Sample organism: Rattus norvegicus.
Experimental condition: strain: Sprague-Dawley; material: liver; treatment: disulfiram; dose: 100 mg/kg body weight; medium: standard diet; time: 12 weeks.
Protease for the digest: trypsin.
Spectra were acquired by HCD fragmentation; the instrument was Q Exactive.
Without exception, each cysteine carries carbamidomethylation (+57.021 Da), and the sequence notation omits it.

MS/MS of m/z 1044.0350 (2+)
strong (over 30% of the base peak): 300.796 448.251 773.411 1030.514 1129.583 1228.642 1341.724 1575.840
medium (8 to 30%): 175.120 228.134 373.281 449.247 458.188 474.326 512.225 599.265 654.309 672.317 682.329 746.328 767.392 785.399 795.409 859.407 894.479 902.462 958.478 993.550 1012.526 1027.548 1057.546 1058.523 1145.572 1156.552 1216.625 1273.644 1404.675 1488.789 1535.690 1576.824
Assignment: AVGM(+15.99)HSFLVVGAEPLDSSVR
ID confidence: confident, 99%
Chemical formula: C91H147N25O29S
Theoretical neutral mass: 2086.0517 Da
Protein: Haloacid dehalogenase-like hydrolase domain-containing protein 3 (Hdhd3, A6J7V3)
Residues: 203-222
Taxon: Rattus norvegicus
Labelled peaks: 1030.514 is y10, 1129.583 is y11, 1228.642 is y12, 773.411 is y7, 1575.840 is y15, 448.251 is y4, 1341.724 is y13, 1488.789 is y14, 175.120 is y1, 958.478 is b9, 859.407 is b8, 894.479 is b9-CH4SO, 512.225 is b5, 746.328 is b7, 1057.546 is b10, 599.265 is b6, 902.462 is y8, 795.409 is b8-CH4SO, 1012.526 is y10-H2O, 228.134 is b3, 993.550 is b10-CH4SO, 682.329 is b7-CH4SO